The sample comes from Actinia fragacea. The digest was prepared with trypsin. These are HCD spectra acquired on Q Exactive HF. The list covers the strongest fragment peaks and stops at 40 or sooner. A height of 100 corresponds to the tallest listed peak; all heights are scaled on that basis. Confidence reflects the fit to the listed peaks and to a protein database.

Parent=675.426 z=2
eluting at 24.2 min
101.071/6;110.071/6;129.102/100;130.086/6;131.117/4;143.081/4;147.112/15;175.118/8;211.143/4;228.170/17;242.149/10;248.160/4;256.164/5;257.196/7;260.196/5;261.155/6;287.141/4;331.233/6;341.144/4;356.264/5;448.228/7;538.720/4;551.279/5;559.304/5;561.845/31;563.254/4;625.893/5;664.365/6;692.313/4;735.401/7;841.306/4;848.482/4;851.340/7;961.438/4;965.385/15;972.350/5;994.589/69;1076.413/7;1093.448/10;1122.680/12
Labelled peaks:
* 129.102 = y1-H2O+
* 130.086 = y1-NH3+
* 147.112 = y1+
* 211.143 = b2-NH3+
* 228.170 = b2+
* 260.196 = y2+
* 331.233 = y3+
* 341.144 = int(PEN)
* 356.264 = b3+
* 551.279 = int(PENPL)
* 561.845 = y10++
* 625.893 = y11++
* 664.365 = int(PENPLI)
* 994.589 = y9+
* 1122.680 = y10+
Proposed peptide: VKKPENPLIAIK (high, 99%)
Formula: C63H112N16O16
Intensity explained: 66%
Cleavages seen: 6 of 11
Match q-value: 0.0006
Precursor neutral mass: 1348.837 Da